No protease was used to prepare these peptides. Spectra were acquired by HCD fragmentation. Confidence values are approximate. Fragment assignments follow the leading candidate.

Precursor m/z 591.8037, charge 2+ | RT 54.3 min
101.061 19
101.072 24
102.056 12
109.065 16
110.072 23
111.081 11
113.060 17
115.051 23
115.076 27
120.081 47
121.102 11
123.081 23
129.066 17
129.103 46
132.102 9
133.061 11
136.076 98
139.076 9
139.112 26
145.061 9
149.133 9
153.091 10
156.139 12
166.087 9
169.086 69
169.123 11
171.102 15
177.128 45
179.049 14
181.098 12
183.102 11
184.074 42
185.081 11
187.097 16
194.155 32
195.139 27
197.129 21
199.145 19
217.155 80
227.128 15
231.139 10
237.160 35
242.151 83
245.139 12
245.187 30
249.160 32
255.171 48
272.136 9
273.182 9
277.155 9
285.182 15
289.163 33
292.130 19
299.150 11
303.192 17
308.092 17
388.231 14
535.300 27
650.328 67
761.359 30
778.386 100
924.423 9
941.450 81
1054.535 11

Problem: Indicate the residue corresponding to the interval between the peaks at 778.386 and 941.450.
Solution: It works out to 163.064, which fits tyrosine (Y) (residue mass 163.063).

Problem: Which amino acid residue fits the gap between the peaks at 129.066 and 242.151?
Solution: The peaks are 113.085 apart, matching leucine or isoleucine (L/I) with residue mass 113.084.

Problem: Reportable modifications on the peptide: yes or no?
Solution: No reportable modification.

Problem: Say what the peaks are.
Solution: 101.072 is a2, 115.051 is y1-H2O, 120.081 is immonium F, 129.066 is b2, 133.061 is y1, 136.076 is immonium Y, 242.151 is b3, 272.136 is y2-NH3, 289.163 is y2, 388.231 is y3, 535.300 is y4, 650.328 is y5, 761.359 is y6-NH3, 778.386 is y6, 924.423 is y7-NH3, 941.450 is y7, 1054.535 is y8

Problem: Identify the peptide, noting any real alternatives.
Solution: GALYQDFVRN
How sure: confident, 99%

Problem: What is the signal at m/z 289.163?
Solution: m/z 289.163: y2, the last 2 residues (RN), charge 1+.

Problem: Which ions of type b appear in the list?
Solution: b2 and b3.